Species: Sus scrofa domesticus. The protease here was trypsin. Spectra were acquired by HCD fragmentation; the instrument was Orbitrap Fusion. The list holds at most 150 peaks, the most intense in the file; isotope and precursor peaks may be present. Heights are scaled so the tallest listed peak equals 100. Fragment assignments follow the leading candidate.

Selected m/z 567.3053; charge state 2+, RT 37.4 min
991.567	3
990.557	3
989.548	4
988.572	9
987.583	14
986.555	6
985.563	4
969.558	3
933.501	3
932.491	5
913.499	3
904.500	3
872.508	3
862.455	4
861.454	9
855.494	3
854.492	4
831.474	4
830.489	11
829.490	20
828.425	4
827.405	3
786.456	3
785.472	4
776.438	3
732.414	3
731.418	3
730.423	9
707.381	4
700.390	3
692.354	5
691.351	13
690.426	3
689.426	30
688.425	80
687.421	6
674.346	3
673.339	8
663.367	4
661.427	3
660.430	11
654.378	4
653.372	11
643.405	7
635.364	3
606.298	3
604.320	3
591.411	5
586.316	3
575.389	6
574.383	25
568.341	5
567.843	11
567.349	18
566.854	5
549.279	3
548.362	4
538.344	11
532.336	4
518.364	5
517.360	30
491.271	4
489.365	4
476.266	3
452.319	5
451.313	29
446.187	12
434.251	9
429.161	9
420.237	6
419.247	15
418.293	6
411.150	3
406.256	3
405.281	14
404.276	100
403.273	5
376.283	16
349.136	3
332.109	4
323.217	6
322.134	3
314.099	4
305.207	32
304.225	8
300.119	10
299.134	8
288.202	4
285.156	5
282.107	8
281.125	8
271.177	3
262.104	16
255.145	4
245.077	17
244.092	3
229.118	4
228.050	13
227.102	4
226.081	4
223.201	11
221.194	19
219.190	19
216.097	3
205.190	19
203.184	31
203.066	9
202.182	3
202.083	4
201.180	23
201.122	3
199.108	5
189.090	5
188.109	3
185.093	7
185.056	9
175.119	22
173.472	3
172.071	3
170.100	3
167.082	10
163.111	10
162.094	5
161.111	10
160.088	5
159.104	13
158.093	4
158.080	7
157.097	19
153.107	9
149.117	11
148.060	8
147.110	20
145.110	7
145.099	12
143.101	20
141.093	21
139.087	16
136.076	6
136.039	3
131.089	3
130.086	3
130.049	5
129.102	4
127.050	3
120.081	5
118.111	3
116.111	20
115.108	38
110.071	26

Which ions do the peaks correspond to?
115.108 reporter
116.111 reporter
118.111 reporter
130.049 y1-H2O
148.060 y1
244.092 y2-H2O
245.077 y2-NH3
262.104 y2
281.125 NPS-H2O internal
285.156 LGN internal
299.134 NPS internal
332.109 y3-NH3
349.136 y3
376.283 a1
404.276 b1
405.281 b1 iso1
429.161 y4-NH3
446.187 y4
489.365 a2
517.360 b2
518.364 b2 iso1
574.383 b3
575.389 b3 iso1
660.430 a4
688.425 b4
689.426 b4 iso1
690.426 b4 iso2
785.472 b5
854.492 b6-H2O
855.494 b6-H2O iso1
872.508 b6
986.555 b7

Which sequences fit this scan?
- [iTRAQ8plex]-VLGNPSNE [firm]

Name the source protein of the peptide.
Myosin light chain 1/3, skeletal muscle isoform (A0A8D2BMX3), residues 216 to 223; it is shared, with other genes numbering 23.

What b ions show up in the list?
b1, b2, b3, b4, b5, b6 and b7.

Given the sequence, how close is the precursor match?
Computed m/z 567.3088, giving -6.2 ppm error.